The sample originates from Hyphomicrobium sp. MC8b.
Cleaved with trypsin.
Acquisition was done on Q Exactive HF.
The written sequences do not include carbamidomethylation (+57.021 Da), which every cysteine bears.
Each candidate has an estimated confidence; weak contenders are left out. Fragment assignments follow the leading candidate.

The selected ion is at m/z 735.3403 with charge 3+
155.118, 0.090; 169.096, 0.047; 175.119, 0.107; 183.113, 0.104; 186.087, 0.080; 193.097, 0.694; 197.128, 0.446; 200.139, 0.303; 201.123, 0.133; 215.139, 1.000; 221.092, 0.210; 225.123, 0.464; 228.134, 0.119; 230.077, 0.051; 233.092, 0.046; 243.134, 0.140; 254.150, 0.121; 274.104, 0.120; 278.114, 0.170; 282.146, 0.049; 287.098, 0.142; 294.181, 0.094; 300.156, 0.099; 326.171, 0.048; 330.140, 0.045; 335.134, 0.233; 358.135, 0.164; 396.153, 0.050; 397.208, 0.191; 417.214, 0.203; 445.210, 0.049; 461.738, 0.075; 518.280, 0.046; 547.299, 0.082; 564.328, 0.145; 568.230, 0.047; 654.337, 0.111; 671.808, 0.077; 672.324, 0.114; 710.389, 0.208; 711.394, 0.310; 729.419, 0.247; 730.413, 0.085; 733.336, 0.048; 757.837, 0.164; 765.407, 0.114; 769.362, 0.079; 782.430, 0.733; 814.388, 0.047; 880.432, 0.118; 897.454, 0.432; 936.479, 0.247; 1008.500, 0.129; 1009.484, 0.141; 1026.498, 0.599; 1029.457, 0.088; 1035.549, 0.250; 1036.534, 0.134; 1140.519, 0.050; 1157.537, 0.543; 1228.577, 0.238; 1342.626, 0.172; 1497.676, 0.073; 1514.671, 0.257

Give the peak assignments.
294.181 (y2+ +FK); 564.328 (y4+ +NR); 711.394 (y5+ +F); 782.430 (y6+ +A); 897.454 (y7+ +D); 1026.498 (y8+ +E); 1157.537 (y9+ +M); 1228.577 (y10+ +A); 1342.626 (y11+ +N); 671.808 (y11++); 1514.671 (y13+ +GD); 757.837 (y13++); 814.388 (y14++ +L); 243.134 (b2+ +EL); 300.156 (b3+ +G); 1029.457 (b18++); 547.299 (y4-NH3+); 765.407 (y6-NH3+); 880.432 (y7-NH3+); 1008.500 (y8-H2O+); 1009.484 (y8-NH3+); 1140.519 (y9-NH3+); 225.123 (b2-H2O+); 282.146 (b3-H2O+); 445.210 (b4-H2O+); 215.139 (a2+); 186.087 (int NA); 193.097 (int GY-CO); 200.139 (int NL-CO); 221.092 (int GY); 228.134 (int NL); 230.077 (int DN); 278.114 (int YN); 287.098 (int GDN); 335.134 (int GYN); 358.135 (int GDNA)

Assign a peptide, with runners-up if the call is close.
ELGYNLGDNAMEDAFNRFK [99%]

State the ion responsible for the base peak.
mz=215.139; ion=a2+; description=the first 2 residues (EL), charge 1+, minus CO

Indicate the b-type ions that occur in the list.
b2, b3 and b18.

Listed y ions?
y2, y4, y5, y6, y7, y8, y9, y10, y11, y13 and y14.

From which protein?
2-isopropylmalate synthase (leuA, N0B7V7, Hyphomicrobium denitrificans), residues 357 to 375.